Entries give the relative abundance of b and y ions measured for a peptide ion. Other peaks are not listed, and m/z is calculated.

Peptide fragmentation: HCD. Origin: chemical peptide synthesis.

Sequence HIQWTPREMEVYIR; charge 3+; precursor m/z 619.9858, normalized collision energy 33
> 175.119,190 y(1)+
> 251.150,310 b(2)+
> 288.203,20 y(2)+
> 379.209,20 b(3)+
> 451.266,20 y(3)+
> 550.335,70 y(4)+
> 565.288,20 b(4)+
> 596.811,80 y(9)++
> 647.335,50 y(10)++
> 654.811,40 b(10)++
> 666.336,20 b(5)+
> 679.377,20 y(5)+
> 704.346,40 b(11)++
> 740.374,200 y(11)++
> 785.877,10 b(12)++
> 804.404,1000 y(12)++
> 810.418,40 y(6)+
> 860.946,500 y(13)++
> 939.460,30 y(7)+

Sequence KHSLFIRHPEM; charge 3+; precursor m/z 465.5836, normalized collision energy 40
> 150.058,1000 y(1)+
> 266.161,296 b(2)+
> 279.101,259 y(2)+
> 353.193,111 b(3)+
> 363.719,111 b(6)++
> 376.154,703 y(3)+
> 441.769,111 b(7)++
> 465.237,185 y(7)++
> 510.299,333 b(8)++
> 513.213,111 y(4)+
> 633.824,296 y(10)++
> 669.314,407 y(5)+
> 726.430,741 b(6)+
> 782.398,370 y(6)+
> 882.531,222 b(7)+
> 929.466,481 y(7)+
> 1042.550,296 y(8)+
> 1129.582,593 y(9)+

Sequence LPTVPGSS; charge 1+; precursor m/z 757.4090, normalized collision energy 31
> 193.082,40 y(2)+
> 211.144,120 b(2)+
> 250.103,20 y(3)+
> 312.192,430 b(3)+
> 347.156,1000 y(4)+
> 411.260,260 b(4)+
> 446.225,80 y(5)+
> 508.313,20 b(5)+
> 644.325,50 y(7)+

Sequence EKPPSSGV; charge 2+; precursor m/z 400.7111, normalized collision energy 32
> 118.086,630 y(1)+
> 175.108,580 y(2)+
> 258.145,30 b(2)+
> 262.140,100 y(3)+
> 349.172,50 y(4)+
> 355.198,40 b(3)+
> 446.225,280 y(5)+
> 452.250,110 b(4)+
> 539.282,30 b(5)+
> 543.277,1000 y(6)+
> 626.314,50 b(6)+
> 671.372,40 y(7)+
> 683.336,120 b(7)+

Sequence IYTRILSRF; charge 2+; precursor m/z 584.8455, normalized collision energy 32
> 166.086,444 y(1)+
> 277.155,395 b(2)+
> 322.187,62 y(2)+
> 378.202,49 b(3)+
> 396.248,62 y(6)++
> 409.219,173 y(3)+
> 446.772,86 y(7)++
> 502.306,1000 b(8)++
> 522.303,284 y(4)+
> 528.303,148 y(8)++
> 534.303,173 b(4)+
> 635.388,457 y(5)+
> 647.388,148 b(5)+
> 760.472,284 b(6)+
> 847.504,222 b(7)+

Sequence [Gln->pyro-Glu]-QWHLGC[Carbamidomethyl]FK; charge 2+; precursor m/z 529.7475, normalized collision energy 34
> 147.113,400 y(1)+
> 294.181,280 y(2)+
> 298.119,30 b(2)+
> 381.192,670 y(6)++
> 435.178,1000 b(3)+
> 454.212,110 y(3)+
> 474.231,20 y(7)++
> 511.233,910 y(4)+
> 548.262,170 b(4)+
> 605.283,140 b(5)+
> 624.317,720 y(5)+
> 761.376,140 y(6)+
> 765.314,140 b(6)+
> 912.382,30 b(7)+

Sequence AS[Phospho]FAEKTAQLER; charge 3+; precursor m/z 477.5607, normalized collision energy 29
> 175.119,150 y(1)+
> 239.043,50 b(2)+
> 304.162,110 y(2)+
> 417.246,300 y(3)+
> 423.246,240 y(7)++
> 487.767,260 y(8)++
> 523.285,1000 y(9)++
> 545.304,250 y(4)+
> 596.820,180 y(10)++
> 616.341,360 y(5)+
> 717.389,660 y(6)+
> 845.484,240 y(7)+
> 974.527,100 y(8)+
> 1045.564,30 y(9)+

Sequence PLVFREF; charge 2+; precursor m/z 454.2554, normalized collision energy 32
> 166.086,80 y(1)+
> 211.144,250 b(2)+
> 451.230,60 y(3)+
> 598.298,320 y(4)+
> 697.367,1000 y(5)+
> 810.451,690 y(6)+

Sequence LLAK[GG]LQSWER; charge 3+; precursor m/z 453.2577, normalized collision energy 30
> 175.119,190 y(1)+
> 227.175,320 b(2)+
> 245.624,10 y(3)++
> 270.679,20 b(4)++
> 289.140,30 y(4)++
> 298.213,40 b(3)+
> 304.162,180 y(2)+
> 327.221,20 b(5)++
> 490.241,280 y(3)+
> 530.780,230 y(7)++
> 540.350,120 b(4)+
> 566.299,290 y(8)++
> 577.273,1000 y(4)+
> 622.841,80 y(9)++
> 653.434,40 b(5)+
> 705.331,610 y(5)+
> 818.416,810 y(6)+
> 1060.553,40 y(7)+
> 1131.591,10 y(8)+

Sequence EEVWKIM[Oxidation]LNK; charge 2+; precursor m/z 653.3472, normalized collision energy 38
> 147.113,180 y(1)+
> 259.092,1000 b(2)+
> 261.156,270 y(2)+
> 358.161,170 b(3)+
> 374.240,110 y(3)+
> 381.731,10 y(6)++
> 474.770,50 y(7)++
> 521.275,170 y(4)+
> 524.305,10 y(8)++
> 544.240,50 b(4)+
> 634.359,240 y(5)+
> 762.454,210 y(6)+
> 785.419,60 b(6)+
> 932.455,20 b(7)+
> 948.534,140 y(7)+
> 1047.602,40 y(8)+

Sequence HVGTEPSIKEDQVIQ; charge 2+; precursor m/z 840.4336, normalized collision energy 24
> 147.076,100 y(1)+
> 237.135,400 b(2)+
> 260.160,170 y(2)+
> 294.156,30 b(3)+
> 359.229,20 y(3)+
> 395.204,40 b(4)+
> 487.287,40 y(4)+
> 524.246,370 b(5)+
> 539.780,20 b(10)++
> 597.293,20 b(11)++
> 621.299,10 b(6)+
> 661.323,70 b(12)++
> 708.331,40 b(7)+
> 710.857,430 b(13)++
> 767.399,1000 b(14)++
> 771.904,40 y(14)++
> 821.415,240 b(8)+
> 859.452,60 y(7)+
> 949.510,60 b(9)+
> 1078.553,30 b(10)+
> 1156.621,240 y(10)+
> 1193.580,50 b(11)+
> 1285.663,40 y(11)+
> 1321.638,60 b(12)+
> 1386.711,10 y(12)+
> 1420.707,140 b(13)+
> 1443.733,300 y(13)+
> 1533.791,50 b(14)+
> 1542.801,20 y(14)+

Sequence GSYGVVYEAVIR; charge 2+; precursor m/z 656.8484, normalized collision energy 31
> 145.061,20 b(2)+
> 175.119,90 y(1)+
> 288.203,50 y(2)+
> 308.124,50 b(3)+
> 365.146,200 b(4)+
> 387.271,40 y(3)+
> 458.309,150 y(4)+
> 464.214,80 b(5)+
> 563.282,20 b(6)+
> 587.351,160 y(5)+
> 750.414,690 y(6)+
> 849.483,1000 y(7)+
> 948.551,160 y(8)+
> 1005.573,350 y(9)+
> 1168.636,20 y(10)+

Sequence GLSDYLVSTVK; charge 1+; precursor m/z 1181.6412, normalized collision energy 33
> 147.113,40 y(1)+
> 347.229,160 y(3)+
> 373.172,60 b(4)+
> 434.261,1000 y(4)+
> 533.329,500 y(5)+
> 536.235,220 b(5)+
> 646.413,180 y(6)+
> 649.319,450 b(6)+
> 748.388,650 b(7)+
> 809.477,510 y(7)+
> 835.420,210 b(8)+
> 924.504,60 y(8)+
> 936.467,140 b(9)+
> 1011.536,80 y(9)+
> 1035.536,140 b(10)+